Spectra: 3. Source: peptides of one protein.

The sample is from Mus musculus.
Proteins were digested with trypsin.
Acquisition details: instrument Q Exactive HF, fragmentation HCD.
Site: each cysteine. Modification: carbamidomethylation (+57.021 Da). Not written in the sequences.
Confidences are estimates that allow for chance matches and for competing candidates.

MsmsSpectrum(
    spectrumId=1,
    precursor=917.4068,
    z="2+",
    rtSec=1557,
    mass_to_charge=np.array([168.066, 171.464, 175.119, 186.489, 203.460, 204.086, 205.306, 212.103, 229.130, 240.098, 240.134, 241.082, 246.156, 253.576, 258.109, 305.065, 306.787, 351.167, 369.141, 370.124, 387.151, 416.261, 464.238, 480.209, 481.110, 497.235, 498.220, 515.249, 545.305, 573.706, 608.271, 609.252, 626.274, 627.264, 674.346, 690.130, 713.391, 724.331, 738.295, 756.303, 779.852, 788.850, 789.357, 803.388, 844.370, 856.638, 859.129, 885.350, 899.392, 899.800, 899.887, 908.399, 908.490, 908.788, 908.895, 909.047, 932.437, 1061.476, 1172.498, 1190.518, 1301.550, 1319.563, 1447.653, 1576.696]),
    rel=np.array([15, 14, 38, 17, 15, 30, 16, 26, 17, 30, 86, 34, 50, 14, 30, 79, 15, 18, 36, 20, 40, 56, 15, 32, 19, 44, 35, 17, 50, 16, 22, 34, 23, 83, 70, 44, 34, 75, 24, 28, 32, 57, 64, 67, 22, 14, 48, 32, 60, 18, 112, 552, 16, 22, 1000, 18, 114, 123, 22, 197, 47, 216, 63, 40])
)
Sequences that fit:
#1 QEEKEEEEEEEAVAR [confident, 99%]
What each peak is: y1+ 175.119, y2+ 246.156, y4+ 416.261, y5+ 545.305, y6+ 674.346, y7+ 803.388, y8+ 932.437, y9+ 1061.476, y10+ 1190.518, y11+ 1319.563, y12+ 1447.653, y12++ 724.331, y13+ 1576.696, y13++ 788.850, b2+ 258.109, b3+ 387.151, b4+ 515.249, y2-NH3+ 229.130, y10-H2O+ 1172.498, y11-H2O+ 1301.550, y13-H2O++ 779.852, y14-H2O++ 844.370, b2-H2O+ 240.098, b2-NH3+ 241.082, b3-H2O+ 369.141, b3-NH3+ 370.124, b4-H2O+ 497.235, b4-NH3+ 498.220, b5-H2O+ 626.274, b5-NH3+ 627.264, b6-NH3+ 756.303, b7-NH3+ 885.350, precursor-H2O++ 908.399, precursor-NH3++ 908.895, y13++ M+1 789.357

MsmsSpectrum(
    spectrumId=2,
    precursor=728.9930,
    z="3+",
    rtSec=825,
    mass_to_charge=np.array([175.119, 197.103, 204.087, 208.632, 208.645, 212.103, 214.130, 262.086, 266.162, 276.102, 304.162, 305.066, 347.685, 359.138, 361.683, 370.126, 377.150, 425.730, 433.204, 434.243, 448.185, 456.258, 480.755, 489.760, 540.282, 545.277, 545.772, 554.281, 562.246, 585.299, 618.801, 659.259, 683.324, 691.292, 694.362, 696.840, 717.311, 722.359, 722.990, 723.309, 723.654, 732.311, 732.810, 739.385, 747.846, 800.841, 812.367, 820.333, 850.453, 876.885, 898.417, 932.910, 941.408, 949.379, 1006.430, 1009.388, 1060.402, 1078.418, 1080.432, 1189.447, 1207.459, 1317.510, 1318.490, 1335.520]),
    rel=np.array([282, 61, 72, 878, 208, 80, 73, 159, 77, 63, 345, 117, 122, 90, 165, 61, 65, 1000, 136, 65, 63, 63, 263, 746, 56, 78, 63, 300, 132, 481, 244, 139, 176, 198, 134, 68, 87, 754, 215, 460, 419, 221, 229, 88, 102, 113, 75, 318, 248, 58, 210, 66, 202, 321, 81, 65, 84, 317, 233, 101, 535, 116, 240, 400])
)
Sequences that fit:
#1 GRELEHKQEEEEEEEER [confident, 99%]
What each peak is: y1+ 175.119, y2+ 304.162, y3+ 433.204, y4+ 562.246, y5+ 691.292, y6+ 820.333, y7+ 949.379, y8+ 1078.418, y9+ 1207.459, y10+ 1335.520, y11++ 732.311, y12++ 800.841, b2+ 214.130, b4+ 456.258, b5+ 585.299, b6+ 722.359, b6++ 361.683, b7+ 850.453, b7++ 425.730, b8++ 489.760, b9++ 554.281, b10++ 618.801, b11++ 683.324, b12++ 747.846, b13++ 812.367, b14++ 876.885, b15++ 941.408, y8-H2O+ 1060.402, y9-H2O+ 1189.447, y10-H2O+ 1317.510, y10-NH3+ 1318.490, y10-H2O++ 659.259, b2-NH3+ 197.103, b8-H2O++ 480.755, b9-H2O++ 545.277, b9-NH3++ 545.772, a6+ 694.362, precursor-H2O+++ 722.990, internal HK 266.162, y11++ M+1 732.810

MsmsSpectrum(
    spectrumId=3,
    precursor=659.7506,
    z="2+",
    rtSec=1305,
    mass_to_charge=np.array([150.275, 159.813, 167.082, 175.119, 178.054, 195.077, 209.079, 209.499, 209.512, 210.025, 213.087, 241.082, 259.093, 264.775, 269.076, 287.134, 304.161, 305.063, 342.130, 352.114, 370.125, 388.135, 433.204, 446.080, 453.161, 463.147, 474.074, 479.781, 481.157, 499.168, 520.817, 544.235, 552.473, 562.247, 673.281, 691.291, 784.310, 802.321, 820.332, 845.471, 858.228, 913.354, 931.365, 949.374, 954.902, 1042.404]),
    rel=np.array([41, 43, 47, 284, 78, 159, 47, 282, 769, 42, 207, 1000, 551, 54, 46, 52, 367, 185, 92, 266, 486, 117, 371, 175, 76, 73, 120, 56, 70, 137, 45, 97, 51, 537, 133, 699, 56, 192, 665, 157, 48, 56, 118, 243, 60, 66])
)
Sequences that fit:
#1 [-17.0265]-QEEEEEEEER [confident, 99%]
What each peak is: y1+ 175.119, y2+ 304.161, y3+ 433.204, y4+ 562.247, y5+ 691.291, y6+ 820.332, y7+ 949.374, b2+ 241.082, b3+ 370.125, b4+ 499.168, y2-NH3+ 287.134, y4-H2O+ 544.235, y5-H2O+ 673.281, y6-H2O+ 802.321, y7-H2O+ 931.365, b3-H2O+ 352.114, b4-H2O+ 481.157, a2+ 213.087, a3+ 342.130, internal EE 259.093, internal EEE 388.135

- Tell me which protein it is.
  Chromogranin-A (Chga, P26339).

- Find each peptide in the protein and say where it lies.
  QEEKEEEEEEEAVAR (235-249), GRELEHKQEEEEEEEER (332-348), QEEEEEEEER (339-348).

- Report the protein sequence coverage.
  The peptides include 32 of the 463 residues of the protein (7%).